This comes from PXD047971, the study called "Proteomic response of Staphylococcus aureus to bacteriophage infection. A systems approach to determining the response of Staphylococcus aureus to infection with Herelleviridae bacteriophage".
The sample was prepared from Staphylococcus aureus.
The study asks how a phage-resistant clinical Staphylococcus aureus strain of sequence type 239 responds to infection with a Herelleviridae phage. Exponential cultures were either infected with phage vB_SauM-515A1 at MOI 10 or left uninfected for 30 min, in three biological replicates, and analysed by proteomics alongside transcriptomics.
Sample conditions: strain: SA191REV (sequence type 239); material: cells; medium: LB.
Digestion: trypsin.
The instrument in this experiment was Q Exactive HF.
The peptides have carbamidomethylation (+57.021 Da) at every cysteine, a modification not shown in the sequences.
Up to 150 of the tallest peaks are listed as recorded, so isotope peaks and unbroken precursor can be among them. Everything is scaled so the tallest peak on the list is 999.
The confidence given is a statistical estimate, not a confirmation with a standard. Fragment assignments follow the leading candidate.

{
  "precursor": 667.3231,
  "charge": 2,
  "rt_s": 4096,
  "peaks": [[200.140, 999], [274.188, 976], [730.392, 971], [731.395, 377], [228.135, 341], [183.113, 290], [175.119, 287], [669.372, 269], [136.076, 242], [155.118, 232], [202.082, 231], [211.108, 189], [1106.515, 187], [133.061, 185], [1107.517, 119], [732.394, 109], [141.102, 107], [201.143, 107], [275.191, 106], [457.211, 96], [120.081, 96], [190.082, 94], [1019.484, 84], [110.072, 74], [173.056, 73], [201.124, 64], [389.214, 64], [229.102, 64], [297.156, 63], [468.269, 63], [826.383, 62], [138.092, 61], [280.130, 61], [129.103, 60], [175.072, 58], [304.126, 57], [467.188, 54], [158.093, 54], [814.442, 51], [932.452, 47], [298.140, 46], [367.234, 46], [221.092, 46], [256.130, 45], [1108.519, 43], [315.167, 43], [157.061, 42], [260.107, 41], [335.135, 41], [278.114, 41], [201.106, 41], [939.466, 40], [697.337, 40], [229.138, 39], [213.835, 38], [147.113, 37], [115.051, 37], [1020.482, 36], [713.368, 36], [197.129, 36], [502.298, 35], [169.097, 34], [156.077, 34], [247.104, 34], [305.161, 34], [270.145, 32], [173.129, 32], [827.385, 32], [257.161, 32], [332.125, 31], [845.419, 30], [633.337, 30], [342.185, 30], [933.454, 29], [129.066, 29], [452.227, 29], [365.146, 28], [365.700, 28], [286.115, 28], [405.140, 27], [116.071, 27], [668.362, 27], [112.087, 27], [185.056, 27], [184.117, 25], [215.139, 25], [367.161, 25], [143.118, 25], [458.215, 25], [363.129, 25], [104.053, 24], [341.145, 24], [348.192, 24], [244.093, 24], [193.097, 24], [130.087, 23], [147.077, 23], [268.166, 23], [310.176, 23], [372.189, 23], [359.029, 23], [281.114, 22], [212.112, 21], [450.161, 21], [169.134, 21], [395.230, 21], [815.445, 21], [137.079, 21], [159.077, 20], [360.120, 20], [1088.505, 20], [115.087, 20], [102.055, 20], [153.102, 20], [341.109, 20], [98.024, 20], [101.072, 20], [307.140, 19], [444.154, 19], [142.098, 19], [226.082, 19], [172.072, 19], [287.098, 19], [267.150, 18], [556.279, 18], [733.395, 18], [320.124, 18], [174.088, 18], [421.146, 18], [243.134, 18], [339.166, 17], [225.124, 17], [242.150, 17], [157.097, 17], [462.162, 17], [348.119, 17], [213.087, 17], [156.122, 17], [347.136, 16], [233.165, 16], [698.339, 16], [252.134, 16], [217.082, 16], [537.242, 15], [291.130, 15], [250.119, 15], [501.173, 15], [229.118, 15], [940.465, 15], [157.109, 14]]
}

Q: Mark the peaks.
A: 175.119: y1 | 274.188: y2 | 389.214: y3 | 502.298: y4 | 633.337: y5 | 730.392: y6 | 365.700: y6++ | 845.419: y7 | 932.452: y8 | 1019.484: y9 | 1106.515: y10 | 228.135: b2 | 315.167: b3 | 157.109: y1-H2O | 158.093: y1-NH3 | 257.161: y2-NH3 | 372.189: y3-NH3 | 713.368: y6-NH3 | 1088.505: y10-H2O | 211.108: b2-NH3 | 297.156: b3-H2O | 298.140: b3-NH3 | 200.140: a2 | 147.077: int SS-CO | 157.061: int SS-H2O | 173.129: int LS-CO | 175.072: int SS | 183.113: int LS-H2O | 201.106: int PM-CO | 201.124: int LS | 213.087: int DP | 229.102: int PM | 229.118: int LD | 342.185: int PML | 457.211: int DPML | 556.279: int PMLDV | 104.053: imm. M | 112.087: imm. R-NH3 | 184.117: int LS-H2O M+1 | 201.143: a2 M+1 | 212.112: b2-NH3 M+1 | 229.138: b2 M+1 | 275.191: y2 M+1 | 458.215: int DPML M+1 | 731.395: y6 M+1 | 732.394: y6 M+2 | 733.395: y6 M+3 | 933.454: y8 M+1 | 1020.482: y9 M+1 | 1107.517: y10 M+1 | 1108.519: y10 M+2

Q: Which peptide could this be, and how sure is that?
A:
* NLSSSDPMLDVR - 99%

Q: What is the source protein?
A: Antiseptic resistance protein (qacA, P0A0J9), residues 258 to 269 (shared; other genes: 4).